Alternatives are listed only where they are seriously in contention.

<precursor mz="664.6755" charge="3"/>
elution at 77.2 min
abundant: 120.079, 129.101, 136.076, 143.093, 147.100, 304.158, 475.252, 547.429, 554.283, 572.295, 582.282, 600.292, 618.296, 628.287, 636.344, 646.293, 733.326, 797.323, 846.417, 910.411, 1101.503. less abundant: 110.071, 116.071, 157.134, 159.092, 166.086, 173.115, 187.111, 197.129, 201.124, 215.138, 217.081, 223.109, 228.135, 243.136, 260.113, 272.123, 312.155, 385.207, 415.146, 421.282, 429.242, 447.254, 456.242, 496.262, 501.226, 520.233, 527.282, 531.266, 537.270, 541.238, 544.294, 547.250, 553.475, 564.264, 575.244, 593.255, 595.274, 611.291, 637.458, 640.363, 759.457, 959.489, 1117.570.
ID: AAELAAIDTLLISDSWM[Oxidation]R
Confidence: 0.90
Other contenders: none close
Modified residues: oxidation on M17
Error: +0.6 ppm
Share of listed intensity explained: 21%
Bonds covered: 8 of 17
Observed mass: 1991.005 Da
Stretches of unproven order: A1-E3, D8-L11, S13-D14, S15-R18
Matched peaks:
797.323: y(6)
646.293: y(5)-64
733.326: y(6)-64
910.411: y(7)
531.266: y(4)-64
527.282: b(6)
595.274: y(4)
959.489: y(8)-64
456.242: b(5)
640.363: b(7)
159.092: W immonium
272.123: b(3)
385.207: b(4)

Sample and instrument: Digestion protease: trypsin.